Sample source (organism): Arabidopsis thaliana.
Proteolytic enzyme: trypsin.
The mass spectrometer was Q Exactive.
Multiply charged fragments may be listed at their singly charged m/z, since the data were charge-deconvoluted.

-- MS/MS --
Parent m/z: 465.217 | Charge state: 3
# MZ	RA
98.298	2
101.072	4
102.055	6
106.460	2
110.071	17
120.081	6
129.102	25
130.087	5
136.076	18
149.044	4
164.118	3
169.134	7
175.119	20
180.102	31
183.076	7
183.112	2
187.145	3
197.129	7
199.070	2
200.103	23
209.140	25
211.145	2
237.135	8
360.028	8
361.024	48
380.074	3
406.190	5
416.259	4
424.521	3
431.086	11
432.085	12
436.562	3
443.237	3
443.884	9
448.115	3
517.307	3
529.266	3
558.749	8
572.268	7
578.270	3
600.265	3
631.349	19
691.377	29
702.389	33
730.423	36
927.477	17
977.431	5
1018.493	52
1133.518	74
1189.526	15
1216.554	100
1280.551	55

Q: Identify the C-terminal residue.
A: That is arginine (R).

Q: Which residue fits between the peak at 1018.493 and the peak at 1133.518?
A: Observed difference: 115.025. Matching residue: aspartate (D). Residue mass: 115.027.

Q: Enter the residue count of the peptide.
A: Residue count: 11.

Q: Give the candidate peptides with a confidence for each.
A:
1. IM[Oxidation]DSNDLERER (confidence 98%)

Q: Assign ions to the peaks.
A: 102.055 immonium E | 175.119 y1 | 197.129 b2-CH4SO | 443.237 y3-NH3 | 443.884 precursor-CH4SO(3+) | 558.749 y9-NH3(2+) | 702.389 y5 | 1018.493 y8 | 1133.518 y9 | 1216.554 y10-CH4SO | 1280.551 y10

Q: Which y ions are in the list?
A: y1, y5, y8, y9 and y10.